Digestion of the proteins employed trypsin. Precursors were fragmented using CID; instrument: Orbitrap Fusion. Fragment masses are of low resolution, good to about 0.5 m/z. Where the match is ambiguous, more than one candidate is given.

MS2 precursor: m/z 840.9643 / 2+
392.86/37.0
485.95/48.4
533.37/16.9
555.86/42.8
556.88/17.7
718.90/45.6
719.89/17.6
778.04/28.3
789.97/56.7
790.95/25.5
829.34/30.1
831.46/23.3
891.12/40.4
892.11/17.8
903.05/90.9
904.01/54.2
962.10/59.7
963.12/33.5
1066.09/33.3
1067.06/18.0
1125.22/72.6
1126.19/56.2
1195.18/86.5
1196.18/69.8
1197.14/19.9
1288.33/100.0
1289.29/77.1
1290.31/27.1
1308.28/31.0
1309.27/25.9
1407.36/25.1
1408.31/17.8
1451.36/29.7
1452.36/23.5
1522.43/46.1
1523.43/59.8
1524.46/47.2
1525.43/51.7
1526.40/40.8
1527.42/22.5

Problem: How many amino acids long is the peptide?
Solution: Its length is 11 residues.

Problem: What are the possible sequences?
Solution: (tmt)-YYYALYELVVR (99%)

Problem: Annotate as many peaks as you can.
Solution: {"b1": 392.86, "y4": 485.95, "b2": 555.86, "b2 M+1": 556.88, "b3": 718.90, "b3 M+1": 719.89, "y6": 778.04, "b4": 789.97, "b4 M+1": 790.95, "y7": 891.12, "y7 M+1": 892.11, "b5": 903.05, "b5 M+1": 904.01, "y8": 962.10, "y8 M+1": 963.12, "b6": 1066.09, "b6 M+1": 1067.06, "y9": 1125.22, "y9 M+1": 1126.19, "b7": 1195.18, "b7 M+1": 1196.18, "y10": 1288.33, "y10 M+1": 1289.29, "b8": 1308.28, "b8 M+1": 1309.27, "b9": 1407.36, "b9 M+1": 1408.31}

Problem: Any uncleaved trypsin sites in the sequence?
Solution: It has none.

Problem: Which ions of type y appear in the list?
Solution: y4, y6, y7, y8, y9 and y10.

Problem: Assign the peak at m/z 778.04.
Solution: The peak at m/z 778.04 is assigned to y6, which represents the last 6 residues (YELVVR), charge 1+.